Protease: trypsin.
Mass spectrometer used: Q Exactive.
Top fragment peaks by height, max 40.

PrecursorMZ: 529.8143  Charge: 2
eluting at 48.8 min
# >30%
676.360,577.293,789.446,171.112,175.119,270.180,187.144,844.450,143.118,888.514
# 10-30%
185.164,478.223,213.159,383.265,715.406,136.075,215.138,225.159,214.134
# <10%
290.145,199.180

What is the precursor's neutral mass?
The expression (m/z − 1.00728) × 2 evaluates to 1057.614 Da.

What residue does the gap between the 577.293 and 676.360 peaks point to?
Here the gap is 99.067, a match for valine (V) with its residue mass of 99.068.

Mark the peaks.
175.119 y1 +R, 290.145 y2 +D, 478.223 y4 +TS, 577.293 y5 +V, 676.360 y6 +V, 789.446 y7 +L, 888.514 y8 +V, 171.112 b2 +VA, 270.180 b3 +V, 383.265 b4 +L, 143.118 a2, 185.164 int. VL-28, 213.159 int. VL

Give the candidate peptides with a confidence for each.
VAVLVVTSDR - 0.99

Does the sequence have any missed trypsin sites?
Missed cleavages: none.